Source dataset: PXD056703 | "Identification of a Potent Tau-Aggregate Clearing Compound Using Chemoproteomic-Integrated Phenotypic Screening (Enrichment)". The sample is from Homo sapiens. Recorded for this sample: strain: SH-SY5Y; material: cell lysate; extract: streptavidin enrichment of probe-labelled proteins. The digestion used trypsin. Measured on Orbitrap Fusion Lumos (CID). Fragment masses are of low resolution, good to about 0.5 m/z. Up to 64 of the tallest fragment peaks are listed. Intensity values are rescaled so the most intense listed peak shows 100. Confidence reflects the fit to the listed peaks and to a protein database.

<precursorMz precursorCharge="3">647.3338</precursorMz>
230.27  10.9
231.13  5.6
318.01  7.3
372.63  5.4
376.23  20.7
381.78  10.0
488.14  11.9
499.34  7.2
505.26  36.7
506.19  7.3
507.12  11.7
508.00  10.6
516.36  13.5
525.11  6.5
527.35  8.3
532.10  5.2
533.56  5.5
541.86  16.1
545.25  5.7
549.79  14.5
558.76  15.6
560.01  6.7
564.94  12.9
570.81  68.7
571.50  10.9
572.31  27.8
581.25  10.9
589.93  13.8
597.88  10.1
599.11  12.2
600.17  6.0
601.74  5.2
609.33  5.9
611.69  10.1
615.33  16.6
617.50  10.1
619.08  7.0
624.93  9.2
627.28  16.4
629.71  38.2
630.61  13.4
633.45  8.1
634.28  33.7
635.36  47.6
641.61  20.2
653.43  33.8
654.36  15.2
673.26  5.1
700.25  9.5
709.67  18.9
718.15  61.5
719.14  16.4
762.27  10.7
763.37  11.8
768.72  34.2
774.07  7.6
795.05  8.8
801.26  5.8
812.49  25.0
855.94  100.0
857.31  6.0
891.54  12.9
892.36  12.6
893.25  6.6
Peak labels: 376.23 (y1) | 381.78 (y4 2+) | 488.14 (b5-H2O or y2-NH3) | 505.26 (y2) | 516.36 (b8-H2O 2+) | 541.86 (y10 3+) | 570.81 (y11 3+) | 589.93 (b9 2+) | 624.93 (y6 2+) | 634.28 (y3) | 635.36 (b6) | 641.61 (precursor-H2O 3+) | 653.43 (y7 2+) | 718.15 (y8 2+ or b11 2+) | 762.27 (y4) | 768.72 (y9 2+) | 855.94 (y11 2+) | 891.54 (y5)
Call: TESSTEGK(tmt)EQEEK(tmt)
Match probability: 0.99
Mods: a TMT 6/10/11-plex tag on K8 and a TMT 6/10/11-plex tag on K13; Elemental formula: C74[13C]8H136N18[15N]2O33; Mass error: +0.4 ppm; Cleavages seen: 10 of 12; Species: Homo sapiens; Neutral mass: 1938.980 Da; Stretches of unproven order: T1-E2, T5-E6